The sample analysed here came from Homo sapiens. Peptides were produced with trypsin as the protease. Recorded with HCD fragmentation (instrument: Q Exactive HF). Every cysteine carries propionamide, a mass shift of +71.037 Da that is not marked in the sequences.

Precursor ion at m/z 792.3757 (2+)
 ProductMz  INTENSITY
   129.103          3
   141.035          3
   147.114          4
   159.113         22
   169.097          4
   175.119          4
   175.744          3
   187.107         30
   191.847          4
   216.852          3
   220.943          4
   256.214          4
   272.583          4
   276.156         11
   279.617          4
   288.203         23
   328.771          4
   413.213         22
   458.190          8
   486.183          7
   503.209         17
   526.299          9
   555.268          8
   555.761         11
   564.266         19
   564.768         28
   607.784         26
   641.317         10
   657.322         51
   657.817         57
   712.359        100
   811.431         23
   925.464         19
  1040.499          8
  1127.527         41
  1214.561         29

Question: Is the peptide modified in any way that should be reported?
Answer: No modifications to list.

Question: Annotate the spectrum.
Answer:
  147.114 y1
  276.156 y2
  413.213 y3
  526.299 y4
  641.317 y5
  925.464 y7
  1040.499 y8
  1127.527 y9
  564.266 y9^2
  129.103 y1-H2O

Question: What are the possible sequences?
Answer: HRYSDFHDLHEK (prob. 0.90)

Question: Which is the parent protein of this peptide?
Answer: Nischarin (NISCH, Q9Y2I1), residues 48 to 59.